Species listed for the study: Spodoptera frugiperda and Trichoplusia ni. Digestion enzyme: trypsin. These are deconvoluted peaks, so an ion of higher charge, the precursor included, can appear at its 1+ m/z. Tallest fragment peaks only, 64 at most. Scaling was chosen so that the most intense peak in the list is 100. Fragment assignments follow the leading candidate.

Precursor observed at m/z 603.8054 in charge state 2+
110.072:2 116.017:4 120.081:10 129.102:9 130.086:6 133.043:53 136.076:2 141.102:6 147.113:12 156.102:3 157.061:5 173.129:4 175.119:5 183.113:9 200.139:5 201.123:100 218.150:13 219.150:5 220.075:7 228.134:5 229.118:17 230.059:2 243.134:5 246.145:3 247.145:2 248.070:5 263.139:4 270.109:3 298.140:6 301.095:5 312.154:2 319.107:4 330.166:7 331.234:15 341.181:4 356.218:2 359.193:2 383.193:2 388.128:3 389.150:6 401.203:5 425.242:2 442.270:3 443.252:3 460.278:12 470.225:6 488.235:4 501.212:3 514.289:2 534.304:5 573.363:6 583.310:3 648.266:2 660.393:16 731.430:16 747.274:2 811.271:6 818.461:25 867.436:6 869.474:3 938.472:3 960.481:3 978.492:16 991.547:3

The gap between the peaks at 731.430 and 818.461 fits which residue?
The difference is 87.031, which corresponds to serine (S), residue mass 87.032.

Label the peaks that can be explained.
m/z 129.102: y1-H2O
m/z 130.086: y1-NH3
m/z 133.043: C(cam) immonium
m/z 147.113: y1
m/z 200.139: y2-H2O
m/z 201.123: a2
m/z 218.150: y2
m/z 220.075: internal C[Carbamidomethyl]S-CO
m/z 229.118: b2
m/z 230.059: internal C[Carbamidomethyl]S-H2O
m/z 243.134: internal IE
m/z 248.070: internal C[Carbamidomethyl]S
m/z 301.095: internal C[Carbamidomethyl]SA-H2O
m/z 312.154: internal SIE-H2O
m/z 319.107: internal C[Carbamidomethyl]SA
m/z 330.166: internal SIE
m/z 331.234: y3
m/z 356.218: internal IEL
m/z 359.193: internal SASI
m/z 389.150: b3
m/z 401.203: internal ASIE
m/z 442.270: y4-H2O
m/z 443.252: y4-NH3
m/z 460.278: y4
m/z 573.363: y5
m/z 660.393: y6
m/z 731.430: y7
m/z 818.461: y8
m/z 960.481: y9-H2O
m/z 978.492: y9

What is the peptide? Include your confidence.
  DLC[Carbamidomethyl]SASIELAK (confidence 0.99)

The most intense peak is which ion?
m/z 201.123 corresponds to a2, i.e. the first 2 residues (DL), charge 1+, minus CO.

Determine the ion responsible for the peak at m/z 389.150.
mz=389.150; ion=b3; description=the first 3 residues (DLC), charge 1+

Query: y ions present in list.
y1, y2, y3, y4, y5, y6, y7, y8 and y9.